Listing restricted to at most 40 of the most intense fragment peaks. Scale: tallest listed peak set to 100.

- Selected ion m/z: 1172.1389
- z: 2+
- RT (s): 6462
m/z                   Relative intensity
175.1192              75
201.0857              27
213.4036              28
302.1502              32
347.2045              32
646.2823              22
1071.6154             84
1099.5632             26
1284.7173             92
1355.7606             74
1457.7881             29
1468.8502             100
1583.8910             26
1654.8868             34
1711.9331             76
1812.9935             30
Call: KTPGFTGADLANVLNEAALLTAR
Conf.: 0.90
PTMs: none
Elemental formula: C103H171N29O33
Calculated mass: 2342.2594 Da
Backbone bonds with an ion: 9 of 22
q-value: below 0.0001
Stretches of unproven order: K1-F5, G7-A8, N12-V13, L14-L20, T21-A22
Annotation: 175.1192 is y1, 201.0857 is internal EA, 302.1502 is internal PGF, 347.2045 is y3, 1071.6154 is y10, 1099.5632 is y22-17^2, 1284.7173 is y12, 1355.7606 is y13, 1468.8502 is y14, 1583.8910 is y15, 1711.9331 is y17, 1812.9935 is y18

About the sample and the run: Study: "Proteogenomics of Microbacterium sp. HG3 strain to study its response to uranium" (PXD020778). Origin (species): Microbacterium sp. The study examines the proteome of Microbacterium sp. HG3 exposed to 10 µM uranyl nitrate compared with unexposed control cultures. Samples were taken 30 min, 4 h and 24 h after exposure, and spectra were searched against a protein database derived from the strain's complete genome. Sample details: strain: HG3. Proteolytic enzyme: trypsin. Instrument for these spectra: Q Exactive HF.